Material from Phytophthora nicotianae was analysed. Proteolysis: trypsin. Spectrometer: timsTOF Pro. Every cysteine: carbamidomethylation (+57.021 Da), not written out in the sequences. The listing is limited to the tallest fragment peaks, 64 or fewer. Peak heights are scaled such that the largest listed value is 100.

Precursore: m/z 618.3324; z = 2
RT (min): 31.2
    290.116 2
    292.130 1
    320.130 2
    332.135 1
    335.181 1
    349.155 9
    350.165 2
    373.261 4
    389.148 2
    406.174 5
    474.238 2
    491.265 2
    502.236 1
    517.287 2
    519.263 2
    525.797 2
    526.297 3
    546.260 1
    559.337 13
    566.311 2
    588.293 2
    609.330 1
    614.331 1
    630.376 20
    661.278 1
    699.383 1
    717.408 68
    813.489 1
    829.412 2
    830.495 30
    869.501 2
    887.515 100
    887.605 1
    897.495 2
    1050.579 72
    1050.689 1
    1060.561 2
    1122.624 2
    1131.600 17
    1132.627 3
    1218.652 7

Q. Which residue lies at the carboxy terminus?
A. R, that is, arginine.

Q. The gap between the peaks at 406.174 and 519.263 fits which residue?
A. Peak-to-peak difference 113.089; matches leucine or isoleucine (L/I), residue mass 113.084.

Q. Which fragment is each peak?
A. y_8 (887.52); y_9 (1050.58); y_6 (717.41); y_7 (830.50); y_5 (630.38); y_4 (559.34); b_3 (349.16); b_4 (406.17); y_3 (373.26); b_4-17 (389.15); y_9(2+) (525.80); y_8-18 (869.50); y_9-17(2+) (517.29); b_5 (519.26); a_5 (491.27); precursor-18(2+) (609.33); internal-AYG (292.13); b_5-17 (502.24)

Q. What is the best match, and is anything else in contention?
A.
  NAYGLSAWVVR | very strong, 99%

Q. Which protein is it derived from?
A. Annexin (Annexin) Family (AM588_10000439, A0A0W8CFB9), residues 258 to 268; number of other genes with the same peptide: 1.